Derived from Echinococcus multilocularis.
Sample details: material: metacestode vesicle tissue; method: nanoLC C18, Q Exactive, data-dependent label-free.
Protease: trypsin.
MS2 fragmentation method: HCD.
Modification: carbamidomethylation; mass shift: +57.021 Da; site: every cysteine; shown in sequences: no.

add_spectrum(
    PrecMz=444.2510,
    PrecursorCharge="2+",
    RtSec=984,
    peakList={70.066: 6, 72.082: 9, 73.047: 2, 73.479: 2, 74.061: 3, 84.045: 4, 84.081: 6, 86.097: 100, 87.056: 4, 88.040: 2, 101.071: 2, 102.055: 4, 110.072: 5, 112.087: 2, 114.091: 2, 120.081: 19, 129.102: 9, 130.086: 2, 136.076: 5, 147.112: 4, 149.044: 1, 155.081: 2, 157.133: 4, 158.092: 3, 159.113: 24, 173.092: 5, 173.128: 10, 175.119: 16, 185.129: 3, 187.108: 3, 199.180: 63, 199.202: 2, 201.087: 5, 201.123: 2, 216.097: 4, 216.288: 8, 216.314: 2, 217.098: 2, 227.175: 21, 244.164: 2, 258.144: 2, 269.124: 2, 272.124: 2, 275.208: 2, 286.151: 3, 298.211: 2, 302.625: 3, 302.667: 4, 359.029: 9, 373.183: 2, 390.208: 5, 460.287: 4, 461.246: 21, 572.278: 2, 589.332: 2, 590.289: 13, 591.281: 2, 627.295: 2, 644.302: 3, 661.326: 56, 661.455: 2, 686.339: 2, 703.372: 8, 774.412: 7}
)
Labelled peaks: 175.12: y1 +R; 390.21: y3 +SQ; 461.25: y4 +A; 590.29: y5 +E; 661.33: y6 +A; 774.41: y7 +L; 227.18: b2 +LL; 298.21: b3 +A; 158.09: y1-NH3; 286.15: y2-NH3; 373.18: y3-NH3; 572.28: y5-H2O; 644.30: y6-NH3; 199.18: a2; 157.13: LA-CO internal; 173.09: AE-CO internal; 185.13: LA internal; 201.09: AE internal; 216.10: SQ internal; 272.12: AEA internal; 84.05: imm E-H2O; 86.10: imm L/I; 101.07: imm Q; 102.06: imm E; 112.09: imm R-NH3
Candidate: LLAEASQR
P(correct): 99%
Modifications: none
Elemental formula: C37H66N12O13
Calculated mass: 886.4872 Da
Share of listed intensity explained: 66%
Backbone bonds with an ion: 6 of 7
From protein: Epidermal growth factor receptor substrate (A0A068Y125)
Species: Echinococcus multilocularis
Stretches of unproven order: S6-Q7